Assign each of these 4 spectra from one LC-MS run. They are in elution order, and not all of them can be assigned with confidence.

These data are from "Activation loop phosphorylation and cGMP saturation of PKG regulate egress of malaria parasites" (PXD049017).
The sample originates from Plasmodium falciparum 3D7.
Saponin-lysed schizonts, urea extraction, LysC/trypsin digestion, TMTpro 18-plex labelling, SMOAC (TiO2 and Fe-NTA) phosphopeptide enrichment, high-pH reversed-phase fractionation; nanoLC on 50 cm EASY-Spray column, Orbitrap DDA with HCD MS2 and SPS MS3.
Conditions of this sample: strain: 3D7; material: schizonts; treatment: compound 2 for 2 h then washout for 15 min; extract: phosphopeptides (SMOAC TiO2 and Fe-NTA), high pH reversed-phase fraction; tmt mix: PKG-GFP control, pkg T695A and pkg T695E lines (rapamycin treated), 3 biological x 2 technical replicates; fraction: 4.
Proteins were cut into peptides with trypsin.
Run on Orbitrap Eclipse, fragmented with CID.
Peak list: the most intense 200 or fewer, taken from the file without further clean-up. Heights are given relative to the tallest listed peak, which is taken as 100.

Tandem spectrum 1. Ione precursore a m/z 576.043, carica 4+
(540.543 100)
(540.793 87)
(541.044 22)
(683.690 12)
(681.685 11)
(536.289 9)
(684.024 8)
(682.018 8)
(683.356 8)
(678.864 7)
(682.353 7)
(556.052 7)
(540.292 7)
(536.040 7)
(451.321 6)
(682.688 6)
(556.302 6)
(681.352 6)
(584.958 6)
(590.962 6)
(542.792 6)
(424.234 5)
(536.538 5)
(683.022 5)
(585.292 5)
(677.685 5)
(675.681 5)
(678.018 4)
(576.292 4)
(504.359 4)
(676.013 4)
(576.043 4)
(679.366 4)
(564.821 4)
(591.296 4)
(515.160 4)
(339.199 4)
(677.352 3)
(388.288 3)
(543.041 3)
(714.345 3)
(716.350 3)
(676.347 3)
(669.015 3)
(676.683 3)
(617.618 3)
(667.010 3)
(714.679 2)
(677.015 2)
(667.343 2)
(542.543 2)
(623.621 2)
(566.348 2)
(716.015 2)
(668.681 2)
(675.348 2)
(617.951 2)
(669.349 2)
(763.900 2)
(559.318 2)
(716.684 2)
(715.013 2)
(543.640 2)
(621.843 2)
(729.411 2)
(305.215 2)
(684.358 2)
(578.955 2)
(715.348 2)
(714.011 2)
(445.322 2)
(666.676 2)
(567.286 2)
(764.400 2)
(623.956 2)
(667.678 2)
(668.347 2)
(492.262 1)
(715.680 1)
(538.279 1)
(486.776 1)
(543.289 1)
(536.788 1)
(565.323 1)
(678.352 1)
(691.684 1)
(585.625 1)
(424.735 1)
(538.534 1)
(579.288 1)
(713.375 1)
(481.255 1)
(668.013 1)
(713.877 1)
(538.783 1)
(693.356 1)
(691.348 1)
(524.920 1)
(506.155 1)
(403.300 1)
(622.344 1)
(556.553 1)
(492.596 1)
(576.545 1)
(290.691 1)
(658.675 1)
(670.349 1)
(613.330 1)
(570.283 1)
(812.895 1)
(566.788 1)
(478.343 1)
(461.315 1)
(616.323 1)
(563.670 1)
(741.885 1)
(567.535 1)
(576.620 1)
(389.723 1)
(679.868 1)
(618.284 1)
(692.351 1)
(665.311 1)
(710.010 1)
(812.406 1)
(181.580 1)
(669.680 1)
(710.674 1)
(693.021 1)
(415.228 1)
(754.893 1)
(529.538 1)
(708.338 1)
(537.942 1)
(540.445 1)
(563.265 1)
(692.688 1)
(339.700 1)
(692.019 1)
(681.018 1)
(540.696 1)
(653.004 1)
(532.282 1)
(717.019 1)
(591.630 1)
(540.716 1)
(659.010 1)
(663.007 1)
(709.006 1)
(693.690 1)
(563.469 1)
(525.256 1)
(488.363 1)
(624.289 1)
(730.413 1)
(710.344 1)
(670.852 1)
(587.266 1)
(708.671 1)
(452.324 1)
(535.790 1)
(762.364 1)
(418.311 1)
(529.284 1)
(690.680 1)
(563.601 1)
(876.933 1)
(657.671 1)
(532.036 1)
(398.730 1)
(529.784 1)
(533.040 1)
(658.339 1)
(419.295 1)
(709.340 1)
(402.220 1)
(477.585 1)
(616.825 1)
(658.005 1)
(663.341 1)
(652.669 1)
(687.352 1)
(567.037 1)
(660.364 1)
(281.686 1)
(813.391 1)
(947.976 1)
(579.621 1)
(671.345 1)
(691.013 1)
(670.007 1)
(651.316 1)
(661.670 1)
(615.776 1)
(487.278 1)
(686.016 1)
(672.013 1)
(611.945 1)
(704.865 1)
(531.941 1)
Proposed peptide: (tmtpro)-TRDTS(ph)NNGVSRYDK(tmtpro), probability 0.85; or (tmtpro)-TRDT(ph)SNNGVSRYDK(tmtpro), probability 0.05
Neutral mass: 2300.143 Da | Residues the ladder does not order: T1-R2, S10-R11
Assignments under the best match:
281.686 b2²⁺
305.215 tag ion
339.199 b3²⁺
339.700 b3²⁺ isotope
389.723 b4²⁺
424.234 b5-H3PO4²⁺
424.735 b5-H3PO4²⁺ isotope
451.321 y1
452.324 y1 isotope
481.255 b6-H3PO4²⁺
486.776 y5²⁺
487.278 y5²⁺ isotope
524.920 b11³⁺
525.256 b11³⁺ isotope
538.279 b7-H3PO4²⁺
538.783 b7-H3PO4²⁺ isotope
556.302 y7-NH3²⁺
564.821 y7²⁺
565.323 y7²⁺ isotope
566.348 y2
566.788 b8-H3PO4²⁺
576.043 prec⁴⁺
576.292 prec⁴⁺ isotope
576.545 prec⁴⁺ 2nd isotope
587.266 b7²⁺
613.330 y8-NH3²⁺
615.776 b8²⁺
616.323 b9-H3PO4²⁺
616.825 b9-H3PO4²⁺ isotope
617.618 b13³⁺
617.951 b13³⁺ isotope
618.284 b13³⁺ 2nd isotope
621.843 y8²⁺
622.344 y8²⁺ isotope
660.364 b3-NH3
665.311 b9²⁺
678.864 y9²⁺
679.366 y9²⁺ isotope
679.868 y9²⁺ 2nd isotope
713.375 y10-H3PO4²⁺
713.877 y10-H3PO4²⁺ isotope
729.411 y3
730.413 y3 isotope
762.364 y10²⁺
763.900 y11-H3PO4²⁺
764.400 y11-H3PO4²⁺ isotope
812.895 y11²⁺
813.391 y11²⁺ isotope
876.933 b13-H3PO4²⁺

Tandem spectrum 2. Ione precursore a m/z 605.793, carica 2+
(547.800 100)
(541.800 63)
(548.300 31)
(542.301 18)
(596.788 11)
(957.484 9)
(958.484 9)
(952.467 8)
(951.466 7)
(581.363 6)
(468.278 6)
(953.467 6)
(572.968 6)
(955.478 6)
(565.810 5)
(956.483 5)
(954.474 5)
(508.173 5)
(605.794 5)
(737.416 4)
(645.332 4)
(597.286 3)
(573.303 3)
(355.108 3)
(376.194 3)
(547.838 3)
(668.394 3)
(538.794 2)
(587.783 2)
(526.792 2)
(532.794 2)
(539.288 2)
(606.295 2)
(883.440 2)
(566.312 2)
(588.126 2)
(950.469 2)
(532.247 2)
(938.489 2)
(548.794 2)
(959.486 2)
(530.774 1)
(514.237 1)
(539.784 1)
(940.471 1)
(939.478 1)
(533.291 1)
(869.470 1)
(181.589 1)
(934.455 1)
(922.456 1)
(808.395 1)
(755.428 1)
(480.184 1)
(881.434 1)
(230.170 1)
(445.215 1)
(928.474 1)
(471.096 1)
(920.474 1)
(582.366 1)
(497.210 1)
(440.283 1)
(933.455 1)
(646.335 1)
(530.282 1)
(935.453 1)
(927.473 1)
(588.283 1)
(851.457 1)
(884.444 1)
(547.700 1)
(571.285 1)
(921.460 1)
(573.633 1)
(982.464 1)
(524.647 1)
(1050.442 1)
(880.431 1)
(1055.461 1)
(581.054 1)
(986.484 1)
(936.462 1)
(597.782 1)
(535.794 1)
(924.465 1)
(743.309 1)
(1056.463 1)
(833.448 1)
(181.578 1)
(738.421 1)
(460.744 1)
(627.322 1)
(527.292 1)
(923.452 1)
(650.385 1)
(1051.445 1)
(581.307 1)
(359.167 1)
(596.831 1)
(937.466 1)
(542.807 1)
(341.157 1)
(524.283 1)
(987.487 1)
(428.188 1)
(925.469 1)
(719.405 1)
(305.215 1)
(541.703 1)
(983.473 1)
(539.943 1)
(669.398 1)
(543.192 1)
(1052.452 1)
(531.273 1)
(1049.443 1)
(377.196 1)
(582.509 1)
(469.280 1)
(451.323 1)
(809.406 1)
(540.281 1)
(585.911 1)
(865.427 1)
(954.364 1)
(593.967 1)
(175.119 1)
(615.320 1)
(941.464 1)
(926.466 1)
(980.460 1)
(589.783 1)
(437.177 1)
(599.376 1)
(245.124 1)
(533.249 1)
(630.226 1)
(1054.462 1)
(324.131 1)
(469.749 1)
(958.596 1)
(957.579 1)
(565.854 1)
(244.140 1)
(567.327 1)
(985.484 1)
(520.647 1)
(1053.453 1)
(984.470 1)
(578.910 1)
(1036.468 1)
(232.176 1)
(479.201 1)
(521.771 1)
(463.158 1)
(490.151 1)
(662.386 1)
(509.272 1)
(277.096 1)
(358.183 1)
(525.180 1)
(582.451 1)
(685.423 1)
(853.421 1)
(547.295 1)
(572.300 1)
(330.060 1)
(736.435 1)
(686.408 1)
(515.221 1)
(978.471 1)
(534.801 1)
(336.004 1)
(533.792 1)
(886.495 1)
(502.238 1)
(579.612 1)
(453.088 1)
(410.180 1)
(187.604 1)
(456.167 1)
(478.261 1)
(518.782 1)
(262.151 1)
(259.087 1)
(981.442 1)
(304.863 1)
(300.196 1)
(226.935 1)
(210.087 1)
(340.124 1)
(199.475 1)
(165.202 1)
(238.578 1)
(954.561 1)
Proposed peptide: (tmtpro)-YLSS(ph)NSR, probability 0.50; or (tmtpro)-YLSSNS(ph)R, probability 0.35
Neutral mass: 1209.571 Da
Assignments under the best match:
175.119 y1
244.140 y2-H2O
245.124 y2-NH3
262.151 y2
305.215 tag ion
358.183 y3-H2O
359.167 y3-NH3
376.194 y3
377.196 y3 isotope
440.283 a1
445.215 y4-H3PO4
468.278 b1
469.280 b1 isotope
525.180 y4-H2O
532.247 y5-H3PO4
533.249 y5-H3PO4 isotope
543.192 y4
581.363 b2
582.366 b2 isotope
596.788 prec-H2O²⁺
597.286 prec-H2O²⁺ isotope
597.782 prec-H2O²⁺ 2nd isotope
605.794 prec²⁺
606.295 prec²⁺ isotope
630.226 y5
645.332 y6-H3PO4
646.335 y6-H3PO4 isotope
650.385 b3-H2O
668.394 b3
669.398 b3 isotope
737.416 b4-H3PO4
738.421 b4-H3PO4 isotope
743.309 y6
851.457 b5-H3PO4
938.489 b6-H3PO4
1036.468 b6

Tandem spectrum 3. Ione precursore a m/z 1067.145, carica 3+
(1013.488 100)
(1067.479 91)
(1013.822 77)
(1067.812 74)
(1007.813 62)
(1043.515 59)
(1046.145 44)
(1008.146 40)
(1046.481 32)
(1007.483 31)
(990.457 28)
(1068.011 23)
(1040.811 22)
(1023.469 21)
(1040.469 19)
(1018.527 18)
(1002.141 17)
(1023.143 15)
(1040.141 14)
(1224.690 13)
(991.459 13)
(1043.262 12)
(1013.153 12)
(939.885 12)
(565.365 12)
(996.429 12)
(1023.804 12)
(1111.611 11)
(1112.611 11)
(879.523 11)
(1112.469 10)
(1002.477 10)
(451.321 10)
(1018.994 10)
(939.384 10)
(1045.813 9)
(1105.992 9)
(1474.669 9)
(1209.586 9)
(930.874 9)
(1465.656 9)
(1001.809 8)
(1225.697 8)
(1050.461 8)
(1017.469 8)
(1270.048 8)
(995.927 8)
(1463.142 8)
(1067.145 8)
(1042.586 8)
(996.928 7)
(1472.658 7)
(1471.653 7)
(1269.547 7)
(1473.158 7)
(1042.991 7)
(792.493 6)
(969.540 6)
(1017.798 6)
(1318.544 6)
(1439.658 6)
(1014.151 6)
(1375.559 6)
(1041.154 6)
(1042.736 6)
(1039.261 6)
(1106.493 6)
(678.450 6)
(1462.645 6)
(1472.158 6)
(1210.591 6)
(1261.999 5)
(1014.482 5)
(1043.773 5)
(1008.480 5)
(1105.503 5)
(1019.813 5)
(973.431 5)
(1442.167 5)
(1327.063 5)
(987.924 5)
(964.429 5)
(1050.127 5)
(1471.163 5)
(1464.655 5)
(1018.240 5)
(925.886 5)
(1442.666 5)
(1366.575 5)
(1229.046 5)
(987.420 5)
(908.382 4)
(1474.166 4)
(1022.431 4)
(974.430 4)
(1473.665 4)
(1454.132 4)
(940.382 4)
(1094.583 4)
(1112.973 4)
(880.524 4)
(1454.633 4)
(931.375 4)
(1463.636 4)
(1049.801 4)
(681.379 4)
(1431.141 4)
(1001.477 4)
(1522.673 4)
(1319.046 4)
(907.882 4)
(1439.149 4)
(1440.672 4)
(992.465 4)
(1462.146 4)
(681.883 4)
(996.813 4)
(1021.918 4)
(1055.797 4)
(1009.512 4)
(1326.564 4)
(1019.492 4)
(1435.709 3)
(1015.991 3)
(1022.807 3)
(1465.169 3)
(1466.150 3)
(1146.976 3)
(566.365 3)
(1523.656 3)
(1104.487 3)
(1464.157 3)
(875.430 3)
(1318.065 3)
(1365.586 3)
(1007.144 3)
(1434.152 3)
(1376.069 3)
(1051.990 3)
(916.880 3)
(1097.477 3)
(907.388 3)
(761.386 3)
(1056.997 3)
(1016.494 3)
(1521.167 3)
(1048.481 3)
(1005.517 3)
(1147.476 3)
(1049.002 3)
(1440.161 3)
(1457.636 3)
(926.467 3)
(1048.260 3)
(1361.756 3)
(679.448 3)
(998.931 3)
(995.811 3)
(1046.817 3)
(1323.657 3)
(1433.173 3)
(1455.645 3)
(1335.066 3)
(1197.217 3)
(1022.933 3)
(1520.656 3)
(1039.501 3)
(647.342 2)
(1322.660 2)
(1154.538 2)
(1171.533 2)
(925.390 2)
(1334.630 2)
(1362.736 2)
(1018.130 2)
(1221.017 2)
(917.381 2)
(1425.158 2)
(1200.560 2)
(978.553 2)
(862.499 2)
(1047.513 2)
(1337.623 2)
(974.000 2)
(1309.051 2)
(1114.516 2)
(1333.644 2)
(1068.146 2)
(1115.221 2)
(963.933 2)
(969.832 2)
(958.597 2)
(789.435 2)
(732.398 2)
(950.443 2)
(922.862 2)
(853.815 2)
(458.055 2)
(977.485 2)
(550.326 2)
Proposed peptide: (tmtpro)-NNNNNDNM(ox)NC(cam)NTHIS(ph)YSNINK(tmtpro), probability 0.98
Neutral mass: 3198.413 Da | Residues the ladder does not order: N1-N3, N7-N9, C10-H13
Assignments:
451.321 y1
565.365 y2
566.365 y2 isotope
647.342 b3
678.450 y3
679.448 y3 isotope
681.379 y9-H3PO4²⁺
681.883 y9-H3PO4²⁺ isotope
761.386 b4
792.493 y4
862.499 y5-NH3
875.430 b5
879.523 y5
880.524 y5 isotope
930.874 b13-NH3²⁺
931.375 b13-NH3²⁺ isotope
939.384 b13²⁺
939.885 b13²⁺ isotope
940.382 b13²⁺ 2nd isotope
973.431 b6-NH3
974.430 b6-NH3 isotope
987.420 b14-NH3²⁺
987.924 b14-NH3²⁺ isotope
990.457 b6
991.459 b6 isotope
992.465 b6 2nd isotope
995.927 b14²⁺
996.429 b14²⁺ isotope
996.928 b14²⁺ 2nd isotope
1042.586 y6
1045.813 prec-CH4SO³⁺
1067.145 prec³⁺
1111.611 y7-H3PO4
1112.611 y7-H3PO4 isotope
1209.586 y7
1210.591 y7 isotope
1224.690 y8-H3PO4
1225.697 y8-H3PO4 isotope
1322.660 y8
1323.657 y8 isotope
1361.756 y9-H3PO4
1365.586 b9

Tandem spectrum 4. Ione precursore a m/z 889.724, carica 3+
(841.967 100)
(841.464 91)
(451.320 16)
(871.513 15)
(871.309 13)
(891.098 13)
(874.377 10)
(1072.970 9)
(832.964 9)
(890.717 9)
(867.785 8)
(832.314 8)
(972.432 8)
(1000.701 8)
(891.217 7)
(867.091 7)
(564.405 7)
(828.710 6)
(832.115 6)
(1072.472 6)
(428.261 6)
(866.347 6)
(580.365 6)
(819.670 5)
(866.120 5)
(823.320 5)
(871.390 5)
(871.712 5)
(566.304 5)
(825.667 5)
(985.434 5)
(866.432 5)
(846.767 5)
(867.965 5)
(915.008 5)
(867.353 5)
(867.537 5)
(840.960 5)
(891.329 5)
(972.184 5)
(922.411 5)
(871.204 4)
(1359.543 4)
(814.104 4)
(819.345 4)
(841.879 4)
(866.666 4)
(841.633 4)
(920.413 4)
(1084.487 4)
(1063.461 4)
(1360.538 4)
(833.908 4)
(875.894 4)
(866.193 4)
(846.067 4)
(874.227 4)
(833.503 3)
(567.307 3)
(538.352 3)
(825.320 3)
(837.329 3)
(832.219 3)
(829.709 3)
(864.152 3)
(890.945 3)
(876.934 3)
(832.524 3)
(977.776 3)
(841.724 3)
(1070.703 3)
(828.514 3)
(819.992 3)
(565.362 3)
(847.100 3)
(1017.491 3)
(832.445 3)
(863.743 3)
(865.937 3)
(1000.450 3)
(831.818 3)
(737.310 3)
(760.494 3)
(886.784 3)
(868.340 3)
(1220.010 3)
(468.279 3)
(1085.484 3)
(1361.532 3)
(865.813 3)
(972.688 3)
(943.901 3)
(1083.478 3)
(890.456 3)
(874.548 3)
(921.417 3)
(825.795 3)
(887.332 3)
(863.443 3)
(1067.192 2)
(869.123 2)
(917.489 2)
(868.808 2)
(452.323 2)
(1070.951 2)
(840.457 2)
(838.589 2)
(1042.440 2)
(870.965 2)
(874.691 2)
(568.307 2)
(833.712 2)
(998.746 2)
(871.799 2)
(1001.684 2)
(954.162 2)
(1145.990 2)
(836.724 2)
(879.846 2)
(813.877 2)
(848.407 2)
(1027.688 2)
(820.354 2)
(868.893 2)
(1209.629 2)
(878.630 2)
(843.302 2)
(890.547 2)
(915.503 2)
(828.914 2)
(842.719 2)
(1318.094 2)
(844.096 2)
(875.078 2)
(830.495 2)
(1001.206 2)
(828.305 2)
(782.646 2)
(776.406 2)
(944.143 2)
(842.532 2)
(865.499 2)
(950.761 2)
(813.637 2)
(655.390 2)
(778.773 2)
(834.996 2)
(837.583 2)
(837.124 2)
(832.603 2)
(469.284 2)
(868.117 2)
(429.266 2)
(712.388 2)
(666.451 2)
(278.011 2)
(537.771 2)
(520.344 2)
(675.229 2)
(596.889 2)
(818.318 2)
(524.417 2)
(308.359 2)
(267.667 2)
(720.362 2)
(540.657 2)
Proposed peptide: (tmtpro)-YYC(cam)EYC(cam)DIYLTHSS(ph)PVGR, probability 0.60; or (tmtpro)-YYC(cam)EYC(cam)DIYLTHS(ph)SPVGR, probability 0.15; or (tmtpro)-YYC(cam)EYC(cam)DIY(ph)LTHSSPVGR, probability 0.10
Neutral mass: 2666.150 Da
Assignments under the best match:
428.261 y4
429.266 y4 isotope
468.279 b1
819.345 y7
820.354 y7 isotope
874.377 y14²⁺
920.413 b4
921.417 b4 isotope
1083.478 b5